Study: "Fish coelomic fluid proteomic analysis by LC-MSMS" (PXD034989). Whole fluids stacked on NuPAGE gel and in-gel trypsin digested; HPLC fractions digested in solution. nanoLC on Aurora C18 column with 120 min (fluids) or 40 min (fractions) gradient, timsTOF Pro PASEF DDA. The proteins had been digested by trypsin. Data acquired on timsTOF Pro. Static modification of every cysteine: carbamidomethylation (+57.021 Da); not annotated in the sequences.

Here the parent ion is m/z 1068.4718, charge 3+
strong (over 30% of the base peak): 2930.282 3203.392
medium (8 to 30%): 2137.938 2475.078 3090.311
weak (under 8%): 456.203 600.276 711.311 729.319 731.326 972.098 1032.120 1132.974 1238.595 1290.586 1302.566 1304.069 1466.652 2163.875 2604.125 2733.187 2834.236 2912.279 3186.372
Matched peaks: 1132.97 [y19^2]; 2475.08 [y21]; 2604.13 [y22]; 1302.57 [y22^2]; 2930.28 [y25]; 3090.31 [y26]; 600.28 [b5]; 729.32 [b6]; 1290.59 [b23^2]; 2912.28 [y25-H2O]; 711.31 [b6-H2O]; 3203.39 [precursor]; 456.20 [PTQE internal]
First choice: ICPTQEPITCTEEGEVLVAHTVDCCER 0.90
Modifications: only the fixed ones; Molecular formula: C130H211N37O49S4; Calculated mass: 3202.4039 Da; Precursor error: -3.2 ppm; Cleavages seen: 6 of 26; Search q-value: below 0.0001; Order not fixed by the main ion series: P3-Q5, P7-I8, T9-D23, C24-R27